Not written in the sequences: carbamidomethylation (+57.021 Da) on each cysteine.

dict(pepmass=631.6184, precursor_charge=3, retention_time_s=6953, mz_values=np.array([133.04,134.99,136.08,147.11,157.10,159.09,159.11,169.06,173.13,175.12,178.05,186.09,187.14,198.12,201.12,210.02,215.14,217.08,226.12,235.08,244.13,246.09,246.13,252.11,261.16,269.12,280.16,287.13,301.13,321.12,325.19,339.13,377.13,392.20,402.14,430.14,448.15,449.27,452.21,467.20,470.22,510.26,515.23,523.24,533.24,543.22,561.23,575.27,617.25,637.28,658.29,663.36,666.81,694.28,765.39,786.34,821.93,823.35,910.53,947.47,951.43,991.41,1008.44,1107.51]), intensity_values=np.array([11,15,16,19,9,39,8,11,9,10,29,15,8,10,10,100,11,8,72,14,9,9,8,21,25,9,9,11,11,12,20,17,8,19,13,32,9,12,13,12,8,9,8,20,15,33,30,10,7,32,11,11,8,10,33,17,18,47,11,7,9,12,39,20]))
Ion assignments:
  147.11 y1 +K
  261.16 y2 +N
  392.20 y3 +M
  523.24 y4 +M
  637.28 y5 +N
  823.35 y6 +W
  951.43 y7 +Q
  1008.44 y8 +G
  1107.51 y9 +V
  666.81 y11²⁺ +PQ
  448.15 b4
  561.23 b5 +L
  658.29 b6 +P
  786.34 b7 +Q
  244.13 y2-NH3
  991.41 y8-NH3
  169.06 b2-H2O
  430.14 b4-H2O
  543.22 b5-H2O
  533.24 a5
  325.19 int. PQV
  377.13 int. NMM
  510.26 int. PQVGQ
  133.04 Imm-C(cam)
  159.09 Imm-W
Sequence: EGTCLPQVGQWNMMNK, very high, 99%
Chemical formula: C79H125N23O25S3; Theoretical neutral mass: 1891.8379 Da; Precursor error: -2.4 ppm; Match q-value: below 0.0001; Neutral mass: 1891.833 Da; Stretches of unproven order: E1-C4

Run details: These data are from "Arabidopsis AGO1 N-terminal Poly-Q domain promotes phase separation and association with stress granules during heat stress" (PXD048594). The analysed material came from Arabidopsis thaliana. Sample conditions: material: seedlings, GFP immunoprecipitate. The protein sample was treated with trypsin for digestion. Acquisition instrument: Q Exactive Plus.